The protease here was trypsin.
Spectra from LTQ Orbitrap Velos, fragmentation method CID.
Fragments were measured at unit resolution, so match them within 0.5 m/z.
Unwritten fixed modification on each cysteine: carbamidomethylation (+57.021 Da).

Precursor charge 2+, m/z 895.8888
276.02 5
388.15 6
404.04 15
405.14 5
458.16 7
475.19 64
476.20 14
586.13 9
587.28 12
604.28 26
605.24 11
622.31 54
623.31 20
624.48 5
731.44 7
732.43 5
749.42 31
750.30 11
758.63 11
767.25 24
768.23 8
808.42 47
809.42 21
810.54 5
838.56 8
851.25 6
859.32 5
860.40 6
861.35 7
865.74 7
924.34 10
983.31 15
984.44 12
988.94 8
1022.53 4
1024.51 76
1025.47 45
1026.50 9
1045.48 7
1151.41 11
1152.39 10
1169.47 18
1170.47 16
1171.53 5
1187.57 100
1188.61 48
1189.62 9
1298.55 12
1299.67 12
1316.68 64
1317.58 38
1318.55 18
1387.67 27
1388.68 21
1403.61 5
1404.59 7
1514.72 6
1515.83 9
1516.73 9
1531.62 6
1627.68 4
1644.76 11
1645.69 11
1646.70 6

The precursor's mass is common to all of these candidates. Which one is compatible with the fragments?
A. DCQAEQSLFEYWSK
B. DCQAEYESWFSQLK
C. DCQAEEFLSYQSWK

B: DCQAEYESWFSQLK.

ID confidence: very high, 99%
Interpreted peaks: 276.02 -> b2 | 388.15 -> y3 | 404.04 -> b3 | 405.14 -> b3 13C | 458.16 -> b4-NH3 | 475.19 -> b4 or y4 | 586.13 -> b5-H2O | 587.28 -> b5-NH3 | 604.28 -> b5 | 605.24 -> b5 13C | 622.31 -> y5 | 623.31 -> y5 13C | 749.42 -> y12-H2O++ or b6-H2O | 758.63 -> y12++ | 767.25 -> b6 | 768.23 -> b6 13C | 808.42 -> y6 | 809.42 -> y6 13C | 838.56 -> y13++ | 983.31 -> b8 | 1024.51 -> y8 | 1025.47 -> y8 13C | 1151.41 -> b9-H2O | 1169.47 -> b9 | 1170.47 -> b9 13C | 1187.57 -> y9 | 1188.61 -> y9 13C | 1298.55 -> b10-H2O or y10-H2O | 1299.67 -> y10-NH3 | 1316.68 -> y10 | 1317.58 -> y10 13C | 1387.67 -> y11 | 1388.68 -> y11 13C | 1403.61 -> b11 | 1515.83 -> y12 | 1516.73 -> y12 13C | 1531.62 -> b12 | 1627.68 -> b13-NH3 | 1644.76 -> b13 | 1645.69 -> b13 13C